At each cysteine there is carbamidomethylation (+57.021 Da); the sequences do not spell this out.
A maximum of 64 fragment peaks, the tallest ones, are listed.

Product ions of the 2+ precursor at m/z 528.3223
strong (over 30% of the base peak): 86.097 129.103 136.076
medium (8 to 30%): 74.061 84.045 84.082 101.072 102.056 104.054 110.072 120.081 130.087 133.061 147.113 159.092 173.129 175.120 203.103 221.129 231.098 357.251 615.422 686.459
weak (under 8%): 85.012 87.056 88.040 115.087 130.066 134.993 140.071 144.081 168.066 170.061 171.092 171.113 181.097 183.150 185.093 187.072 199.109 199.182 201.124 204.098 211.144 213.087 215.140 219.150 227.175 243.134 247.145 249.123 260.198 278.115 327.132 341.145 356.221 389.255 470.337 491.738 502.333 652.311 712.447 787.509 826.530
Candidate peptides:
- TEELLLPLK	99%
PTMs: none
Molecular formula: C49H86N10O15
Mass error: +2.5 ppm
Share of listed intensity explained: 44%
Bond coverage: 5 of 8
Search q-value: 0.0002
Residues the ladder does not order: T1-E2, E3-L5
Fragment assignments: a1 74.061, imm(E-H2O) 84.045, imm(K-NH3) 84.082, imm(L/I) 86.097, imm(E) 102.056, y1-H2O 129.103, y1-NH3 130.087, y1 147.113, a2 203.103, b2-H2O 213.087, b2 231.098, y2 260.198, int ELL 356.221, y3 357.251, y4 470.337

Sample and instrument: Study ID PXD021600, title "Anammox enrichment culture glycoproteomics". The study covers Candidatus Kuenenia stuttgartensis and Candidatus Brocadia sapporoensis. Sample details: material: enrichment culture biomass. The proteins had been digested by trypsin. These are HCD spectra acquired on Q Exactive.